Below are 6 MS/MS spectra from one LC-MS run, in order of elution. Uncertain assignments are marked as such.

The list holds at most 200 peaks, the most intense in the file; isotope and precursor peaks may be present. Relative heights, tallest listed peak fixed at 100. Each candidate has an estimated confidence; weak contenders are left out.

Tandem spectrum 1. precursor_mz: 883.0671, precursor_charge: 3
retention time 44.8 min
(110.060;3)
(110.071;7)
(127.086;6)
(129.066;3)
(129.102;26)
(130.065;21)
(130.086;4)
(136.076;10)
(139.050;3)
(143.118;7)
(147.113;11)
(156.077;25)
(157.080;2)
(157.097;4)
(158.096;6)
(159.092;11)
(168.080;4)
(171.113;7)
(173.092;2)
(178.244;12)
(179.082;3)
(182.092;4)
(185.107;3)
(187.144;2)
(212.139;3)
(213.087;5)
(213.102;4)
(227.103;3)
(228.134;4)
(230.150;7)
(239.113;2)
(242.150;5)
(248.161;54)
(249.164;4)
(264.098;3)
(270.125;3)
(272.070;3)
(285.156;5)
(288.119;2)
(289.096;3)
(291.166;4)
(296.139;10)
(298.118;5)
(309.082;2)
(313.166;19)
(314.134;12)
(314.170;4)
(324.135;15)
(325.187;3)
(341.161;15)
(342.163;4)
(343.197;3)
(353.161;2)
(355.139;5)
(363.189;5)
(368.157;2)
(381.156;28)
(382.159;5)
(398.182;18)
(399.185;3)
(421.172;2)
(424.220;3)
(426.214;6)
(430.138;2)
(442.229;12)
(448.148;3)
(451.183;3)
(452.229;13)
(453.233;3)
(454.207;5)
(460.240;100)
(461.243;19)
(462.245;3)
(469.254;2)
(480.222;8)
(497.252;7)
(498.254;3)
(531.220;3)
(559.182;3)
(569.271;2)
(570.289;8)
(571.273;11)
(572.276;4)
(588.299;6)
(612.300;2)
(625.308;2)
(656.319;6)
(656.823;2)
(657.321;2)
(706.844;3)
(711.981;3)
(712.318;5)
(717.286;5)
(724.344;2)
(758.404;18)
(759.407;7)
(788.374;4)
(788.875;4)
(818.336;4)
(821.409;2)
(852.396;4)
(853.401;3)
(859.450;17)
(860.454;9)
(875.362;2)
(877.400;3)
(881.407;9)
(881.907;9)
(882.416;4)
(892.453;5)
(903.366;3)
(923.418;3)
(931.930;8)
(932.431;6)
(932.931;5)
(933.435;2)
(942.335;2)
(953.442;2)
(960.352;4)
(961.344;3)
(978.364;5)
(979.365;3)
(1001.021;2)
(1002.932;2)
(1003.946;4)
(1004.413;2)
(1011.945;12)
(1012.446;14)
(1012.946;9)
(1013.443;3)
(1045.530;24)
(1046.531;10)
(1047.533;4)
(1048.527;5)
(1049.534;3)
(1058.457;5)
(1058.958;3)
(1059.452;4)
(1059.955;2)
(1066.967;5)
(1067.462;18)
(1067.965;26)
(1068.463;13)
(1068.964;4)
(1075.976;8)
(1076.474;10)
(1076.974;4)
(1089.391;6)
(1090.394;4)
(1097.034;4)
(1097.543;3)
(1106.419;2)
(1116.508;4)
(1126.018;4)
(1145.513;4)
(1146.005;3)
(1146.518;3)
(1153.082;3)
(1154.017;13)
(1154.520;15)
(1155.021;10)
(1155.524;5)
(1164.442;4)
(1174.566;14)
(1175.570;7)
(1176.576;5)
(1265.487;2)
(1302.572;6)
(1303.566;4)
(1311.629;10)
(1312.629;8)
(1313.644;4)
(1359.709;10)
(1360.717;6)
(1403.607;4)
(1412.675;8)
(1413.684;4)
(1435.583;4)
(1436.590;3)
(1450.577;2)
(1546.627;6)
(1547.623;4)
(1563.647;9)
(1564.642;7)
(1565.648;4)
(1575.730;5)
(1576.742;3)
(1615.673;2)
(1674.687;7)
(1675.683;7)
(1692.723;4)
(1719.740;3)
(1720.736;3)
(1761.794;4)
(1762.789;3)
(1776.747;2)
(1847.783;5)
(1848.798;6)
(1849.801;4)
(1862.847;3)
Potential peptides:
1. [Delta:H(2)C(2)]-QWGVQC[Carbamidomethyl]TGEYTHEWTGLQPDTK (prob. 75%)
2. none of these (prob. 25%)
Interpreted peaks: 460.24 (y4); 248.16 (y2); 381.16 (b3-NH3); 129.10 (y1-H2O); 1067.97 (y18-NH3++ 13C); 1045.53 (y9); 461.24 (y4 13C); 313.17 (a2); 1067.46 (y18-NH3++); 398.18 (b3); 758.40 (y7); 859.45 (y8); 324.14 (b2-NH3); 1154.52 (y20++ 13C); 341.16 (b2); 1012.45 (y17++ 13C); 1174.57 (y10); 1068.46 (y18-NH3++ 13C2); 1154.02 (y20++); 314.13 (int(PDT)); 1011.95 (y17++); 442.23 (y4-H2O); 159.09 (imm. W); 571.27 (y5-NH3); 147.11 (y1); 1155.02 (y20++ 13C2); 1076.47 (y18++ 13C); 1046.53 (y9 13C); 1311.63 (y11); 136.08 (imm. Y); 881.91 (y15++ 13C); 881.41 (y15++); 860.45 (y8 13C); 1012.95 (y17++ 13C2); 1312.63 (y11 13C); 931.93 (y16++); 1075.98 (y18++); 480.22 (b4-NH3); 1412.68 (y12); 570.29 (y5-H2O); 497.25 (b4); 1175.57 (y10 13C); 759.41 (y7 13C); 143.12 (int(GL-CO)); 110.07 (imm. H); 171.11 (int(GL)); 230.15 (y2-H2O); 588.30 (y5); 932.43 (y16++ 13C); 656.32 (y11++); 127.09 (a1); 242.15 (int(LQ)); 285.16 (int(GVQ)); 382.16 (b3-NH3 13C); 1575.73 (y13); 1066.97 (y18-H2O++); 1176.58 (y10 13C2); 213.09 (int(PD)); 363.19 (y3); 932.93 (y16++ 13C2); 1155.52 (y20++ 13C3); 788.37 (y13++); 249.16 (y2 13C); 228.13 (int(VQ)); 1076.97 (y18++ 13C2); 1145.51 (y20-NH3++); 342.16 (b2 13C); 157.10 (int(GV)); 1068.96 (y18-NH3++ 13C3); 882.42 (y15++ 13C2); 314.17 (a2 13C); 788.88 (y13++ 13C); 1761.79 (y15); 572.28 (y5-NH3 13C); 130.09 (y1-NH3); 1413.68 (y12 13C); 1047.53 (y9 13C2); 1116.51 (y19-H2O++); 289.10 (int(QC[Carbamidomethyl])); 1576.74 (y13 13C); 1762.79 (y15 13C); 706.84 (y12++); 1862.85 (y16); 923.42 (y16-NH3++); 462.25 (y4 13C2); 448.15 (int(C[Carbamidomethyl]TGE)); 531.22 (int(EYTH)); 1013.44 (y17++ 13C3); 498.25 (b4 13C); 399.19 (b3 13C); 451.18 (int(TGEY)); 877.40 (prec-NH3+++); 933.44 (y16++ 13C3); 1002.93 (y17-H2O++); 469.25 (a4); 173.09 (y3-H2O++); 657.32 (y11++ 13C2); 656.82 (y11++ 13C); 239.11 (int(TH)); 288.12 (int(TGE)); 625.31 (b5); 368.16 (int(THE))

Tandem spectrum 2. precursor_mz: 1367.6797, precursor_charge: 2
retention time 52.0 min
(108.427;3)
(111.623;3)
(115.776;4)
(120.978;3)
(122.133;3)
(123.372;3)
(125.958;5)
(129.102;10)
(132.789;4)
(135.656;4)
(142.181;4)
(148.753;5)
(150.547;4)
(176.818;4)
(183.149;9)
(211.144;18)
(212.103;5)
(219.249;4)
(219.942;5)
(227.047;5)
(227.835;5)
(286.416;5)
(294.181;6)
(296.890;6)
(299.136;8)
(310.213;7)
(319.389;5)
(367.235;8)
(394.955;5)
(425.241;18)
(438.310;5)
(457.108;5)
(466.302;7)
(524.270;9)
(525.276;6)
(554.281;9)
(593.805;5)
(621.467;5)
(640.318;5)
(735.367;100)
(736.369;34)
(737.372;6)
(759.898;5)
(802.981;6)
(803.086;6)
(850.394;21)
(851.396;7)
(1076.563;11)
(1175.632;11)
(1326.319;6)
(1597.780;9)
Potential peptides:
1. VKPLVDENGWEYEVLLDPNSE[Methyl]FK (prob. 40%)
2. none of these (prob. 60%)
Interpreted peaks: 735.37 (y6); 736.37 (y6 13C); 850.39 (y7); 425.24 (int(PLVD)); 211.14 (b2-NH3); 1076.56 (y9); 1175.63 (y10); 129.10 (y1-H2O); 554.28 (int(PLVDE)); 524.27 (y4); 299.14 (int(PNS)); 310.21 (int(PLV)); 851.40 (y7 13C); 294.18 (y2); 525.28 (y4 13C); 737.37 (y6 13C2); 438.31 (b4); 212.10 (int(PN))

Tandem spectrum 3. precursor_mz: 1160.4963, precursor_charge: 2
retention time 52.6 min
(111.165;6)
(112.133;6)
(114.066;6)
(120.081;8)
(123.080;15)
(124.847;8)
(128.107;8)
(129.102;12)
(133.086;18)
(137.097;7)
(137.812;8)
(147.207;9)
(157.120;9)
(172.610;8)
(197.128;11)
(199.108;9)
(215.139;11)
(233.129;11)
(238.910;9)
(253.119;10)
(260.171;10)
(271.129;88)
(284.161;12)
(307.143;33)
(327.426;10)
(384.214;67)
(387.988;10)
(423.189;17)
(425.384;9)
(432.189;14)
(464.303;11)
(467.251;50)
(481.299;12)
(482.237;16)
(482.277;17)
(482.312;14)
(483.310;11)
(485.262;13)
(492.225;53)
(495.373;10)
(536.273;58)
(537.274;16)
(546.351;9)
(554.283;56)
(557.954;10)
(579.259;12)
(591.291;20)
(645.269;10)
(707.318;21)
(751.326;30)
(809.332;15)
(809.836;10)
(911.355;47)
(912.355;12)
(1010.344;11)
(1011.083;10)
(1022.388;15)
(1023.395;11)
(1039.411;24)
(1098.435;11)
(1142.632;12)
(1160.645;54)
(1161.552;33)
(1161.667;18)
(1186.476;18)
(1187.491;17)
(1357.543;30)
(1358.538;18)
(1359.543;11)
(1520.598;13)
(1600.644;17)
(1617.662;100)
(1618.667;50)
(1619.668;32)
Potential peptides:
1. [Acetyl]-LDLTSMPYGNFQC[Carbamidomethyl]C[Carbamidomethyl]VGQC[Carbamidomethyl]K (prob. 90%)
Cleavages seen: 13 of 18; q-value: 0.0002; Residues the ladder does not order: L1-D2, S5-M6, G9-N10, G16-Q17, C18-K19
Interpreted peaks: 1617.66 (y13); 271.13 (b2); 384.21 (b3); 554.28 (b5-H2O); 492.23 (y4); 1618.67 (y13 13C); 467.25 (b4-H2O); 911.36 (y7); 307.14 (y2); 1619.67 (y13 13C2); 1357.54 (y11); 751.33 (y6); 1039.41 (y8); 707.32 (int(PYGNFQ)); 591.29 (y5); 1358.54 (y11 13C); 1186.48 (y9); 1600.64 (y13-NH3); 1022.39 (y8-NH3); 809.33 (y13++); 432.19 (int(PYGN)); 485.26 (b4); 1520.60 (y12); 912.36 (y7 13C); 129.10 (y1-H2O); 579.26 (int(PYGNF)); 1359.54 (y11 13C2); 197.13 (int(LT-H2O)); 215.14 (int(LT)); 1023.40 (y8-NH3 13C); 809.84 (y13++ 13C); 253.12 (b2-H2O); 120.08 (imm. F); 128.11 (a1)

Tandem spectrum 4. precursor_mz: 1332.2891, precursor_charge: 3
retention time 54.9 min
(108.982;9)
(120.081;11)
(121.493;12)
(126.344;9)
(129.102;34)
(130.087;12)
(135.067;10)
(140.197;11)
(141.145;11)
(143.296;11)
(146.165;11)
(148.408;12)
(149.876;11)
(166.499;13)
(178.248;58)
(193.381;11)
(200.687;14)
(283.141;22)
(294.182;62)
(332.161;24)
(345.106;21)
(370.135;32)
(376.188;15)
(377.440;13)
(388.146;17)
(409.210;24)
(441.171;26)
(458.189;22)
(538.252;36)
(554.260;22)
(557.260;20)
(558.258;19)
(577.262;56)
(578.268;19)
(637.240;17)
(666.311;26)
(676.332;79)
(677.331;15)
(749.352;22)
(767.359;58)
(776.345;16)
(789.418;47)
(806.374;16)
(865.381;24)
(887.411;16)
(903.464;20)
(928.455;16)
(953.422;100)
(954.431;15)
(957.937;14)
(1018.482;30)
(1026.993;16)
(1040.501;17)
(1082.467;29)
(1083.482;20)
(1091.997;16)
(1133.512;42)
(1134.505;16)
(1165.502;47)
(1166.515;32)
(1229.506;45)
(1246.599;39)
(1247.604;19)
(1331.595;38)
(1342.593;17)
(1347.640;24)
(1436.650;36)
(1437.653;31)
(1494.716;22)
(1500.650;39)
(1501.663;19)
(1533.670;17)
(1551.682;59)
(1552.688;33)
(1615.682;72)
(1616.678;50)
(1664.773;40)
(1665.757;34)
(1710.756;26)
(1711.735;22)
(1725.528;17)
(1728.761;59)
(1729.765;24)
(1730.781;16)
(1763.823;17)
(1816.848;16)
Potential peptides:
1. DGKFEVLNDDITFTIDGNTAVLN[Deamidated]GTIM[Oxidation]EGETQEDFK with an M+1 precursor (prob. 90%)
Cleavages seen: 21 of 35; Residues the ladder does not order: D1-E5, T14-V21, G24-T25, G29-E30, F35-K36
Interpreted peaks: 953.42 (y8); 676.33 (b6); 1615.68 (y14); 294.18 (y2); 1551.68 (y14-CH4SO); 1728.76 (y15); 767.36 (y6); 577.26 (b5); 1616.68 (y14 13C); 1165.50 (y10-CH4SO); 789.42 (b7); 1229.51 (y10); 1133.51 (b10); 1664.77 (b31++); 1500.65 (y13); 1246.60 (b11); 1436.65 (y13-CH4SO); 538.25 (y4); 129.10 (y1-H2O); 1552.69 (y14-CH4SO 13C); 1166.52 (y10-CH4SO 13C); 1437.65 (y13-CH4SO 13C); 1018.48 (b9); 1082.47 (y9); 1710.76 (y15-H2O); 666.31 (y5); 1729.77 (y15 13C); 409.21 (y3); 1347.64 (b12); 1711.74 (y15-NH3); 1494.72 (b13); 283.14 (b3-H2O); 749.35 (y6-H2O); 458.19 (int(LNDD)); 345.11 (int(NDD)); 903.46 (b8); 1247.60 (b11 13C); 1501.66 (y13 13C); 578.27 (b5 13C); 388.15 (int(DGNT)); 1342.59 (y11); 1730.78 (y15 13C2); 677.33 (b6 13C); 376.19 (int(FEV)); 954.43 (y8 13C); 130.09 (y1-NH3); 120.08 (imm. F)

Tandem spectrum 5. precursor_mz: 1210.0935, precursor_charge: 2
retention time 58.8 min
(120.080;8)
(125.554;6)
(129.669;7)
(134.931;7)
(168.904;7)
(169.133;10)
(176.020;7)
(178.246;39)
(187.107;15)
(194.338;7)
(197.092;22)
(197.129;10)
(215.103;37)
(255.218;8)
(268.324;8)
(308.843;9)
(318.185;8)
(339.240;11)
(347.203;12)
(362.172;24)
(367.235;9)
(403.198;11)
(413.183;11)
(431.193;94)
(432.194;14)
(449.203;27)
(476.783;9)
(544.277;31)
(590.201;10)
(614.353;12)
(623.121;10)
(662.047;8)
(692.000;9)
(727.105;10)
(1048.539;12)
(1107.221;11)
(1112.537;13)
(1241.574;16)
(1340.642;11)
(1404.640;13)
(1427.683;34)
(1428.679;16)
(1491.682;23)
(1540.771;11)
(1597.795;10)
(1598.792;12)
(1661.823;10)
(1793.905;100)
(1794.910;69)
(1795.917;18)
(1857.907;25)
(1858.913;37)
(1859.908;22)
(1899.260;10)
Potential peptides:
1. [Acetyl]-TAFSIPVGISYEYENVM[Oxidation]LTAR (prob. 40%)
2. none of these (prob. 60%)
Interpreted peaks: 1793.91 (y16-CH4SO); 431.19 (b4-H2O); 1794.91 (y16-CH4SO 13C); 215.10 (b2); 1858.91 (y16 13C); 1427.68 (y12-CH4SO); 544.28 (b5-H2O); 449.20 (b4); 1857.91 (y16); 362.17 (b3); 1491.68 (y12); 197.09 (b2-H2O); 1859.91 (y16 13C2); 1795.92 (y16-CH4SO 13C2); 1241.57 (y10); 1428.68 (y12-CH4SO 13C); 187.11 (a2); 432.19 (b4-H2O 13C); 1112.54 (y9); 1404.64 (y11); 1048.54 (y9-CH4SO); 347.20 (y3); 1540.77 (y13-CH4SO); 1340.64 (y11-CH4SO); 169.13 (int(PV-CO)); 197.13 (int(PV)); 367.24 (int(IPVG)); 120.08 (imm. F)

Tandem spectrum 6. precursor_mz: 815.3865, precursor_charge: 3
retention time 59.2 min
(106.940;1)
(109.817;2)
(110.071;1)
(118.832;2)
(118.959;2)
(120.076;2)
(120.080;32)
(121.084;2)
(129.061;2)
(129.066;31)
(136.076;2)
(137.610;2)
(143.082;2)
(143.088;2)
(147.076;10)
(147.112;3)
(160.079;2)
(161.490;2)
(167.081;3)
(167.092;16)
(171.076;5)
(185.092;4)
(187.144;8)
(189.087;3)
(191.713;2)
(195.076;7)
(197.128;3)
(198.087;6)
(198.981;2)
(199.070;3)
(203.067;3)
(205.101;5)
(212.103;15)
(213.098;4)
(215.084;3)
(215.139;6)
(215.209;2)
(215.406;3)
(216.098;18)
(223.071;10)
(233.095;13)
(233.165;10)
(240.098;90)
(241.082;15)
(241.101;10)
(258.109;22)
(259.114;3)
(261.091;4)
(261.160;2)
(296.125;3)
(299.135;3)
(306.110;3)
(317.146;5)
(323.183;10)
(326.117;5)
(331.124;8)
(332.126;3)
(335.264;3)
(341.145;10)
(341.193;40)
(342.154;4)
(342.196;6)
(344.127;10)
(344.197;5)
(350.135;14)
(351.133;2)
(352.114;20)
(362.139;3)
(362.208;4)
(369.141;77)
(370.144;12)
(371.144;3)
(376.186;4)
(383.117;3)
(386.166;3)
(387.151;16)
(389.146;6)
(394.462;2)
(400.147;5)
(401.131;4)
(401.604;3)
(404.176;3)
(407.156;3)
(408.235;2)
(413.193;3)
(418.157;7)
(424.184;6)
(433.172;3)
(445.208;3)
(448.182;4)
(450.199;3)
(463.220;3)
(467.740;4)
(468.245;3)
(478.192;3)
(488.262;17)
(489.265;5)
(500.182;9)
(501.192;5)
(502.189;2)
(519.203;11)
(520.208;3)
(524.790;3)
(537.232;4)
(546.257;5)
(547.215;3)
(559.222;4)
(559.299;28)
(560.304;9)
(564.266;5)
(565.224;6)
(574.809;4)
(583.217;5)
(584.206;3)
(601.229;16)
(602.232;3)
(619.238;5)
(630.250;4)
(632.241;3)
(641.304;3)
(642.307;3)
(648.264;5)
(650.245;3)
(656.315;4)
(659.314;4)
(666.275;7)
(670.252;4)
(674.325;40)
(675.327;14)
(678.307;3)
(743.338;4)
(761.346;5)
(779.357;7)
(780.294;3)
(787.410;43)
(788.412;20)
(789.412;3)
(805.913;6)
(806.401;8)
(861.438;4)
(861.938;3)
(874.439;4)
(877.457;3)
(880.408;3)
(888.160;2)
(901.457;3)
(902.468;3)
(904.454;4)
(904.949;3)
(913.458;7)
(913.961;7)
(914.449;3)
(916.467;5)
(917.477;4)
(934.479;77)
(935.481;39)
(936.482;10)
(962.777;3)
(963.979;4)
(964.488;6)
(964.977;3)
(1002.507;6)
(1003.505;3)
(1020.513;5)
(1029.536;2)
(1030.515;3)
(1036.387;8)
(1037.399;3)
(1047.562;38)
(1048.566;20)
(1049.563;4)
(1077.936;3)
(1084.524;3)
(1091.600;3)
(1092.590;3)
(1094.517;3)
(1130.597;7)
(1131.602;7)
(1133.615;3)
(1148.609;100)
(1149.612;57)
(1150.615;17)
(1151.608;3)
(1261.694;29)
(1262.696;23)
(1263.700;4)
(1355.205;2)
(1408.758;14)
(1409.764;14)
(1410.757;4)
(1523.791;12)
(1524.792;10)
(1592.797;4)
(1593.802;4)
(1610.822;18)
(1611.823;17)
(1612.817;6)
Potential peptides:
1. EQEMTSQSDFITLFIDAFH[Carbamidomethyl]K (prob. 70%)
2. none of these (prob. 30%)
Interpreted peaks: 1148.61 (y9); 240.10 (b2-H2O); 934.48 (y7); 369.14 (b3-H2O); 1149.61 (y9 13C); 787.41 (y6); 341.19 (y2); 674.33 (y5); 935.48 (y7 13C); 1047.56 (y8); 120.08 (imm. F); 1261.69 (y10); 559.30 (y4); 1262.70 (y10 13C); 258.11 (b2); 1048.57 (y8 13C); 788.41 (y6 13C); 216.10 (int(SQ)); 1610.82 (y13); 1611.82 (y13 13C); 1150.62 (y9 13C2); 488.26 (y3); 387.15 (b3); 601.23 (b5-H2O); 241.08 (b2-NH3); 1408.76 (y11); 675.33 (y5 13C); 350.14 (int(SDF)); 1409.76 (y11 13C); 233.10 (int(MT)); 370.14 (b3-H2O 13C); 1523.79 (y12); 344.13 (int(EMT-H2O)); 241.10 (b2-H2O 13C); 323.18 (y2-H2O); 936.48 (y7 13C2); 233.17 (int(FI-CO)); 1524.79 (y12 13C); 500.18 (b4-H2O); 560.30 (y4 13C); 331.12 (int(QSD)); 187.14 (int(IT-CO)); 1036.39 (b9); 1131.60 (y9-H2O 13C); 418.16 (int(SQSD)); 913.96 (y15++ 13C); 1130.60 (y9-H2O); 913.46 (y15++); 1612.82 (y13 13C2); 964.49 (y16++ 13C); 342.20 (y2 13C); 215.14 (int(IT)); 389.15 (int(QEM)); 198.09 (int(SQ-H2O)); 805.91 (y13++); 489.27 (y3 13C); 171.08 (int(TS-H2O)); 619.24 (b5); 317.15 (int(TSQ)); 916.47 (y7-H2O); 344.20 (int(FIT-H2O)); 205.10 (int(MT-CO)); 963.98 (y16++); 362.21 (int(FIT)); 1049.56 (y8 13C2); 917.48 (y7-H2O 13C); 261.09 (int(EM)); 1593.80 (y13-H2O 13C); 1263.70 (y10 13C2); 342.15 (int(FH[Carbamidomethyl])); 1592.80 (y13-H2O); 1410.76 (y11 13C2); 467.74 (y7++); 861.44 (y14-NH3++); 656.32 (y5-H2O); 904.45 (y15-H2O++); 376.19 (int(DFI)); 574.81 (y9++); 371.14 (b3-H2O 13C2); 197.13 (int(IT-H2O)); 413.19 (int(AFH[Carbamidomethyl])); 478.19 (int(QSDF)); 362.14 (int(EMT)); 463.22 (int(SDFI)); 602.23 (b5-H2O 13C); 789.41 (y6 13C2); 904.95 (y15-H2O++ 13C); 404.18 (int(TSQS)); 189.09 (int(TS)); 1151.61 (y9 13C3); 1037.40 (b9 13C); 147.11 (y1); 299.14 (int(TSQ-H2O)); 468.25 (y7++ 13C); 861.94 (y14-NH3++ 13C); 215.08 (int(MT-H2O)); 203.07 (int(SD)); 259.11 (b2 13C); 332.13 (int(SDF-H2O)); 261.16 (int(FI)); 121.08 (imm. F 13C); 110.07 (imm. H)

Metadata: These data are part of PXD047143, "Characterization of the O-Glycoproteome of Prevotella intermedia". Biological source: Prevotella intermedia ATCC 25611 = DSM 20706. Cells lysed and fractionated; SDS-PAGE into 12 gel segments, in-gel trypsin digestion; Dionex UHPLC with Orbitrap Fusion Lumos, FAIMS, HCD/CID/ETD/EThcD. Experimental condition: strain: ATCC 25611. The peptides come from proteins digested with trypsin. MS used: Orbitrap Fusion Lumos.